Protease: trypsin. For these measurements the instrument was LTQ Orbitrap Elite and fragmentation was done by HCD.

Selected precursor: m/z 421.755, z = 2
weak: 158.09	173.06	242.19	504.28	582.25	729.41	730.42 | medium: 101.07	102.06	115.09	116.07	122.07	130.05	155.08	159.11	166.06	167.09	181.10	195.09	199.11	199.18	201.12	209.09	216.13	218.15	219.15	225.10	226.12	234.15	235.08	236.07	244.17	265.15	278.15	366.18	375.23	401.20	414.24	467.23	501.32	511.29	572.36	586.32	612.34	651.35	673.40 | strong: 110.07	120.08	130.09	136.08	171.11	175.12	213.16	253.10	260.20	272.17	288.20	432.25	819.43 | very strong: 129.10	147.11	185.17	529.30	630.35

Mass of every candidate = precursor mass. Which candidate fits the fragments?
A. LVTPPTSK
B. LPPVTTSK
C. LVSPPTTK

Option A. Matched b and y fragment ions: 7 for A, 3 for B and 4 for C.

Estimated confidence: almost certain, 99%
Identified fragments:
ion	m/z
a2	185.17
y1-H2O	129.10
y5	529.30
y1	147.11
y6	630.35
y1-NH3	130.09
b2	213.16
y4	432.25
y2	234.15
y5^2+	265.15
y5-H2O	511.29
y2-H2O	216.13
y4-H2O	414.24
y6-H2O	612.34